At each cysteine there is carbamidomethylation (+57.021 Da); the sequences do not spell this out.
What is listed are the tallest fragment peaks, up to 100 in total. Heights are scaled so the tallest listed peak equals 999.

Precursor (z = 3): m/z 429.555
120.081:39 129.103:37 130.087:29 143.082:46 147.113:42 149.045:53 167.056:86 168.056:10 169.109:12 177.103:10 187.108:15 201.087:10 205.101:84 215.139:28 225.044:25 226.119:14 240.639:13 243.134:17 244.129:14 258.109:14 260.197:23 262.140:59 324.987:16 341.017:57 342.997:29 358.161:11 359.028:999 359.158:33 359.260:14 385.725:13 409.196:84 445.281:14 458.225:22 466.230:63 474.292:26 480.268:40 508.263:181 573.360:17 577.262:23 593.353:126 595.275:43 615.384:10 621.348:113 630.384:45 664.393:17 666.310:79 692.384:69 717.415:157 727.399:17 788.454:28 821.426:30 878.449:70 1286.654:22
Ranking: {"HRDVLAEGFDK": "99%"}
Modified residues: none; Matched intensity: 41%; Bond coverage: 8 of 10; Source protein: tRNA (adenine(58)-N(1))-methyltransferase catalytic subunit TRMT61A (LOC113499542, A0A7E5W5U5); Position in protein: 168-178; Protein's organism: Trichoplusia ni
What each peak is: 120.081 -> Imm-F, 129.103 -> y1-H2O, 130.087 -> y1-NH3, 147.113 -> y1, 205.101 -> b3++, 244.129 -> y2-H2O, 258.109 -> internal AEG, 262.140 -> y2, 409.196 -> b3, 466.230 -> y4, 480.268 -> a4, 508.263 -> b4, 577.262 -> y5-H2O, 593.353 -> a5, 595.275 -> y5, 621.348 -> b5, 664.393 -> a6, 666.310 -> y6, 692.384 -> b6, 821.426 -> b7, 878.449 -> b8, 1286.654 -> prec

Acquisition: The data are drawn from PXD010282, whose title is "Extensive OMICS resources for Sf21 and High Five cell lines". The study covers Spodoptera frugiperda and Trichoplusia ni. Proteins were cut into peptides with trypsin. Fragment m/z values are singly charged equivalents where a charge could be assigned, and as recorded otherwise.